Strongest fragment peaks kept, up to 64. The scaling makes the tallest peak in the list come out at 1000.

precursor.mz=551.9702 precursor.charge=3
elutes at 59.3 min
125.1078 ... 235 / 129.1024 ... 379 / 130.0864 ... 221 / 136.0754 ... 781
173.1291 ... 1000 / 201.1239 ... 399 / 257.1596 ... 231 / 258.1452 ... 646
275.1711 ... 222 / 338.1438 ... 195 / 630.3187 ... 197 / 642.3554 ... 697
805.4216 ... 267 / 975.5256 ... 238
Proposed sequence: LSLVEHAVYPNGVQK
Conf.: high, 90%
Modified residues: none | Calculated mass: 1652.8886 Da | Share of listed intensity explained: 92% | Backbone bonds with an ion: 5 of 14 | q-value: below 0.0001 | Neutral mass: 1652.889 Da | Stretches of unproven order: L1-S2, L3-H6, A7-V8, P10-V13, Q14-K15
Annotation: 275.1711 [y_2] | 642.3554 [y_6] | 805.4216 [y_7] | 975.5256 [y_9] | 201.1239 [b_2] | 129.1024 [y_1-H2O] | 130.0864 [y_1-NH3] | 257.1596 [y_2-H2O] | 258.1452 [y_2-NH3] | 173.1291 [a_2] | 338.1438 [int(EHA)] | 136.0754 [immonium Y]

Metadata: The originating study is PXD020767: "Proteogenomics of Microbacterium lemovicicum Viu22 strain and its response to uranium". The sample was taken from Microbacterium sp. LEw-1055. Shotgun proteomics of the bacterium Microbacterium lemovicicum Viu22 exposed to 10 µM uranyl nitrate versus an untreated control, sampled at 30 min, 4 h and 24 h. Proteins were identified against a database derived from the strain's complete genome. Sample details: strain: Viu22. Proteolysis: trypsin. The mass spectrometer used for acquisition was Q Exactive HF.